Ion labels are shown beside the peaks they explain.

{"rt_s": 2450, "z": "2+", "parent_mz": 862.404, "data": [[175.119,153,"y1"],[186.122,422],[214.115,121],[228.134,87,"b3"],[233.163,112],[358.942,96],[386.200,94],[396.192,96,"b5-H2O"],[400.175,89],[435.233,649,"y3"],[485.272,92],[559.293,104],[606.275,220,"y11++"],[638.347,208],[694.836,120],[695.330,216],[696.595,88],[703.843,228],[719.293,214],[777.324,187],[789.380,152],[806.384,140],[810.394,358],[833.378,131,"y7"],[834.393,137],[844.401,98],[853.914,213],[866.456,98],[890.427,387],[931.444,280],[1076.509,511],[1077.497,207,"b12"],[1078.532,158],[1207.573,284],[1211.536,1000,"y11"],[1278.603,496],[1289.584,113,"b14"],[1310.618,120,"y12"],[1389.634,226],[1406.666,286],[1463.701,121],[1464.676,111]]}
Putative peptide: GLGGEVPGSHQ[+0.9840]GPDPYR
Reliability: 85%
Alternatives: n/a
PTMs: deamidation on Q11 | Chemical formula: C74H110N22O26 | Backbone bonds with an ion: 7 of 16 | Protein: Transmembrane protein 205 (TMEM205, Q6UW68) | Residues: 125-141 | Neutral mass: 1722.793 Da | Order not shown by the fragments: G1-G3, G4-E5, P7-H10, Q11-G12, P13-D14, P15-Y16

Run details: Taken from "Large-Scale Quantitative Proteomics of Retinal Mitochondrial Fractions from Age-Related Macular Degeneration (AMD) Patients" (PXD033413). Sample species: Homo sapiens. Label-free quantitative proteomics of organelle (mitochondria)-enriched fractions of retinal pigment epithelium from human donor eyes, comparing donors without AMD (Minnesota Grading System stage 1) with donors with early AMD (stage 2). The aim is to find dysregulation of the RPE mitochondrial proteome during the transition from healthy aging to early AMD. Conditions of this sample: material: retinal pigment epithelium, organelle-enriched fraction; clinical group: early AMD (Minnesota Grading System stage 2). Protein cleavage by trypsin. Instrument used: Orbitrap Fusion Lumos.